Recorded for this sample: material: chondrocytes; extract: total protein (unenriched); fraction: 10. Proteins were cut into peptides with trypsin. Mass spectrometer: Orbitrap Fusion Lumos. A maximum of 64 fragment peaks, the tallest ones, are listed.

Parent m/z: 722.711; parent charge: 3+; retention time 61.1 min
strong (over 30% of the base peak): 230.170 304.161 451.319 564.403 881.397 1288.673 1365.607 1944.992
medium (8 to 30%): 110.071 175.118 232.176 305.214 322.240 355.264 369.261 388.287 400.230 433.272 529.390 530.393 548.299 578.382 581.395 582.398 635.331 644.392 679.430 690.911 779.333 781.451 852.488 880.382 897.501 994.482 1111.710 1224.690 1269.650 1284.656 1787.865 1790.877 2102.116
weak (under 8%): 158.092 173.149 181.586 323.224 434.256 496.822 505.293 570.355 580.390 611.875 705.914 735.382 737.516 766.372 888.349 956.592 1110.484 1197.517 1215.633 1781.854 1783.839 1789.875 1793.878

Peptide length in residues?
13 residues long.

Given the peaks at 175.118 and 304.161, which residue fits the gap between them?
The gap equals 129.043 and corresponds to glutamate (E), which has a residue mass of 129.043.

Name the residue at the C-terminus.
Arginine (R)

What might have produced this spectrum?
- (tmtpro)-K(tmtpro)PASFM(ox)TSIC(cam)DER [99%]

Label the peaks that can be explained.
158.092: y1-NH3, 175.118: y1, 304.161: y2, 305.214: cleaved tag, 369.261: b1++, 496.822: b4++, 570.355: b5++, 737.516: b1, 779.333: y6, 880.382: y7, 1110.484: y9-CH4SO, 1197.517: y10-CH4SO, 1365.607: y12-CH4SO

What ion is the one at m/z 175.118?
The identity of the m/z 175.118 peak is y1: the last residue (R), charge 1+.

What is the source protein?
ATP-citrate synthase (Acly, Q91V92), residues 826 to 838.

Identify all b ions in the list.
b1, b4 and b5.